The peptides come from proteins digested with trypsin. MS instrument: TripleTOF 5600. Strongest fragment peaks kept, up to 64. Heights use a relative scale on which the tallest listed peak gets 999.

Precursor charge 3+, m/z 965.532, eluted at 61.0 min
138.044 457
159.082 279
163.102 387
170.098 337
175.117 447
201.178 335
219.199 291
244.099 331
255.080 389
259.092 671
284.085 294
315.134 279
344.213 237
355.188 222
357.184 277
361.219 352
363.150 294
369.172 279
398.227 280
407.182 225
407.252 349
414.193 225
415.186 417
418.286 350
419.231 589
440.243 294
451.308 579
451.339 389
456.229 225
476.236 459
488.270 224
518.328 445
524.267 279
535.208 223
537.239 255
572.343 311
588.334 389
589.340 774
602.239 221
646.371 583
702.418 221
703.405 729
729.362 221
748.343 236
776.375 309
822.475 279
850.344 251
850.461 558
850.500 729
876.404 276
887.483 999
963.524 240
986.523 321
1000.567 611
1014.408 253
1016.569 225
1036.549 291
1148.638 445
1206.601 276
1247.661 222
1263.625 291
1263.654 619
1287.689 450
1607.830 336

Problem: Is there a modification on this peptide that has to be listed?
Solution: Yes, it is modified: an iTRAQ 8-plex tag on the N-terminus.

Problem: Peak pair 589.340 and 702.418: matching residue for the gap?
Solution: For a gap of 113.078, the match is leucine or isoleucine (L/I), with residue mass 113.084.

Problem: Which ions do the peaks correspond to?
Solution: y1 +R = 175.117; y3 +VS = 361.219; y5 +ID = 589.340; y6 +L = 702.418; y8 +GQ = 887.483; y9 +I = 1000.567; b2 +(+304.21)-NV = 518.328; b4 +AG = 646.371; b5 +G = 703.405; b6 +F = 850.461; b9 +LGQ = 1148.638; b10 +D = 1263.654; b13 +MNV = 1607.830; b3-NH3 = 572.343; a6 = 822.475

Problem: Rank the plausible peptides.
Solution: (+304.21)-NVAGGFLGQDMNVSSLIGQLIDVSR
Conf.: 99%
Competing matches: -